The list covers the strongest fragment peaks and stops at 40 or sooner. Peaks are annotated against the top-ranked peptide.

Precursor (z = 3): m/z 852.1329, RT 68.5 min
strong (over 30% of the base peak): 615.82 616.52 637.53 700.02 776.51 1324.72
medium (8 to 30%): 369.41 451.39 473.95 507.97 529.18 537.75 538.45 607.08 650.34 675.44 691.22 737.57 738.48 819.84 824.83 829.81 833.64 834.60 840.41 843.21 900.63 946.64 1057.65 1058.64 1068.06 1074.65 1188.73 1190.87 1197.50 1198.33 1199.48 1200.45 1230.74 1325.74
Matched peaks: {"369.41": "b1²⁺", "451.39": "y1", "473.95": "y6²⁺", "507.97": "b3²⁺", "537.75": "y7²⁺", "538.45": "y2", "615.82": "b5²⁺", "675.44": "y3", "737.57": "b1", "738.48": "b1+i", "776.51": "y4", "833.64": "b9²⁺", "900.63": "b2", "946.64": "y6", "1057.65": "y7-NH3", "1058.64": "y7-NH3+i", "1074.65": "y7", "1230.74": "b5", "1324.72": "y9", "1325.74": "y9+i"}
Plausible peptides:
1) [+304.2071]-K[+304.2071]YNTDC[+47.9847]VQGLTHSK[+304.2071]	90%
PTMs: a TMTpro tag on the N-terminus, a TMTpro tag on K1, trioxidation on C6 and a TMTpro tag on K14; Theoretical neutral mass: 2553.3679 Da; Backbone bonds with an ion: 11 of 13; Protein: Sodium/potassium-transporting ATPase subunit alpha-3 (Atp1a3, P06687); Protein's organism: Rattus norvegicus; Stretches of unproven order: T4-D5, C6-V7

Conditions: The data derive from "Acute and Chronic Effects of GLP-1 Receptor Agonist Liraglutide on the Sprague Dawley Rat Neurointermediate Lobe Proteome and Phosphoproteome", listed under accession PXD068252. Sampled organism(s): Rattus norvegicus. Trypsin digestion, TMTpro 16-plex labelling, high pH reversed-phase fractionation (20 fractions), optional TiO2/FeNTA phosphopeptide enrichment, nano-LC-MS/MS on Orbitrap Fusion Lumos. Sample conditions: material: neurointermediate lobe of pituitary; strain: Sprague Dawley; fraction: 10. The enzyme used for digestion was trypsin. Run on Orbitrap Fusion Lumos, fragmented with CID. Fragment m/z values are accurate only to about 0.5.